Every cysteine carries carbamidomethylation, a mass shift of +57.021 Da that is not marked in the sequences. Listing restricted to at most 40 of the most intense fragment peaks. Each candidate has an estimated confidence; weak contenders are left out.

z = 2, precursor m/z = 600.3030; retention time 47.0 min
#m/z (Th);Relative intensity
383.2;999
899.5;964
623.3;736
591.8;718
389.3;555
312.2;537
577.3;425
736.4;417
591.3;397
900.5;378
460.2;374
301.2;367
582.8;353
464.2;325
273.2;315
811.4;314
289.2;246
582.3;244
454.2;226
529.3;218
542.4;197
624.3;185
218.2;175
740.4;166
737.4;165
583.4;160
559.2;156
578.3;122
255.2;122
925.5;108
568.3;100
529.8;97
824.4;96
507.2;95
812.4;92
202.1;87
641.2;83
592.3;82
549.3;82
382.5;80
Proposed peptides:
1) SGGVYLYANQK [0.99]
Modified residues: none | Calculated monoisotopic mass: 1198.5982 Da | Mass error: -5.7 ppm | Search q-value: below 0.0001 | Protein: Glutamine-dependent NAD(+) synthetase (AB1Y20_022851, A0AB34JEL2)
Peaks accounted for:
202.1: b3
273.2: a4
301.2: b4
312.2: y5++
389.3: y3
460.2: y4
464.2: b5
549.3: a6
559.2: b6-H2O
577.3: b6
578.3: b6 M+1
591.8: parent-H2O++
623.3: y5
624.3: y5 M+1
736.4: y6
737.4: y6 M+1
740.4: b7
811.4: b8
812.4: b8 M+1
899.5: y7
900.5: y7 M+1
925.5: b9

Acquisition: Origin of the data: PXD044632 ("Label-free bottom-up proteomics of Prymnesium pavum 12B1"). Sample source (organism): Prymnesium parvum. Sample details: strain: 12B1; material: lyophilized cell pellet; extract: tryptic peptides (urea/SDS lysate). Digestion: trypsin. Measured on Orbitrap Fusion (CID). Fragment m/z values are accurate only to about 0.5.